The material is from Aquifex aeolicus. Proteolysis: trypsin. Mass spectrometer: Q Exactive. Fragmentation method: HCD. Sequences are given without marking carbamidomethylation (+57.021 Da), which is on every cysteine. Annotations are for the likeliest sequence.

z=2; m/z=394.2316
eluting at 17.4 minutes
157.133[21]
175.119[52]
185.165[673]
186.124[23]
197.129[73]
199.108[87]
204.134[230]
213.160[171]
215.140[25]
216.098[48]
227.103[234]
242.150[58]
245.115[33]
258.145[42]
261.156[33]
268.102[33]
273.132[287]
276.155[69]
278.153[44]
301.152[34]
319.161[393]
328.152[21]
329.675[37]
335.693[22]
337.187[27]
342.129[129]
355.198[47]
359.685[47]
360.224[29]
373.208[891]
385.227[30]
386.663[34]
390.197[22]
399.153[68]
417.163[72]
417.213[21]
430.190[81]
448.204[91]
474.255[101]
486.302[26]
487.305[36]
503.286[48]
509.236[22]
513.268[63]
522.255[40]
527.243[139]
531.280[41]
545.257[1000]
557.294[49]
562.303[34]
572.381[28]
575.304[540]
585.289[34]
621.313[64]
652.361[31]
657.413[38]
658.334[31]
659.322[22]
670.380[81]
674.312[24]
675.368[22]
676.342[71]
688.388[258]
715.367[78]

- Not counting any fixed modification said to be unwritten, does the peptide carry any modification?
  Modifications to report: none.

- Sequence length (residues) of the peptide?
  7 residues.

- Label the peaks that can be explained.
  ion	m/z
y2 +EK	276.155
y3 +P	373.208
y4 +T	474.255
y5 +T	575.304
y6 +L	688.388
b2 +VL	213.160
y2-H2O	258.145
y3-H2O	355.198
y5-H2O	557.294
y6-H2O	670.380
y6-H2O++	335.693
a2	185.165
precursor-H2O++	385.227
int(LT-H2O)	197.129
int(TP)	199.108
int(LT)	215.140
int(PE)	227.103
int(TPE)	328.152

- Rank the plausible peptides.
  VLTTPEK
Estimated probability: 99%

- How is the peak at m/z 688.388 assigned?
  Peak at m/z 688.388, assigned y6: the last 6 residues (LTTPEK), charge 1+.

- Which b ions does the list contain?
  b2.